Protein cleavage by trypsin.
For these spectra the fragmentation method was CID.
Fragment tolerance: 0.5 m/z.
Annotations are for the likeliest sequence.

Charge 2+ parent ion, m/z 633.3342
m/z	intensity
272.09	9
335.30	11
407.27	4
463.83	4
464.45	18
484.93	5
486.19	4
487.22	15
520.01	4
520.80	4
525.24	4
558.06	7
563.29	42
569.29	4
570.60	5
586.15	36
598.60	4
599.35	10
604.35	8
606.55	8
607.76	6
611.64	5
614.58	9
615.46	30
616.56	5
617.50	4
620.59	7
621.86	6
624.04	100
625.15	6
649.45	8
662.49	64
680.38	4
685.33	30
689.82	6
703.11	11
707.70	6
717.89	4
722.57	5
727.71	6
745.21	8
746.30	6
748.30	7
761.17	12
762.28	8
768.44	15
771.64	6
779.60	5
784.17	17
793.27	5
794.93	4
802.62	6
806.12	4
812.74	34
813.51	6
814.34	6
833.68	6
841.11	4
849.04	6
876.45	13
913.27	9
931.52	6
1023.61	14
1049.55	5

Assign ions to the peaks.
335.30 y3
464.45 y4
487.22 b4-18
563.29 y5
604.35 b5
624.04 precursor-18^2
662.49 y6
685.33 b6-18
802.62 b7
876.45 y8
931.52 b8
1023.61 y9

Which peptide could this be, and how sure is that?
{"ELFDVVVESTK": "99%"}

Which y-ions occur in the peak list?
y3, y4, y5, y6, y8 and y9.